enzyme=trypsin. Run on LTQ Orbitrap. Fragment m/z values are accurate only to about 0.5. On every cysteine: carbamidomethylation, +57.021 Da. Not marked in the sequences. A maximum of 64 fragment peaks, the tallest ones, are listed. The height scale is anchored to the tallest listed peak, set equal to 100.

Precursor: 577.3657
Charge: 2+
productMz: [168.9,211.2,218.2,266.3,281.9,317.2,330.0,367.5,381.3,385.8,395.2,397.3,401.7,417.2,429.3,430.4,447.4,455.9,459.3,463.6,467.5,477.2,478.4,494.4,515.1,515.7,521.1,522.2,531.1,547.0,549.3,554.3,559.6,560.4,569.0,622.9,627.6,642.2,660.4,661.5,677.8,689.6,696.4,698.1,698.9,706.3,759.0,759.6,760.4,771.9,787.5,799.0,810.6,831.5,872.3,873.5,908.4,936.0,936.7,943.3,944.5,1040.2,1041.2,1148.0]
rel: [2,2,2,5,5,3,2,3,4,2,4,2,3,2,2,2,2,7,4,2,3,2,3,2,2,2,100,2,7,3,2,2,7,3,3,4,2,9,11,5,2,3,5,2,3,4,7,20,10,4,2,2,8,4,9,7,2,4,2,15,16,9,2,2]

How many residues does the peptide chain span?
11 amino acid residues.

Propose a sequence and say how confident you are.
IPALVETLVAK
Probability correct: 0.99

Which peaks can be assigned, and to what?
- b3, 281.9
- y10++, 521.1
- y5, 531.1
- b6, 622.9
- y6-H2O, 642.2
- y6, 660.4
- y6 isotope, 661.5
- y8, 872.3
- a9, 908.4
- y9, 943.3
- y10, 1040.2
- y10 isotope, 1041.2

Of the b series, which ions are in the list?
b3 and b6.

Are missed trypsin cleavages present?
Missed cleavages: none.

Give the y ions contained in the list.
y5, y6, y8, y9 and y10.

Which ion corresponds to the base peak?
That peak, m/z 521.1, is y10++: the last 10 residues (PALVETLVAK), charge 2+.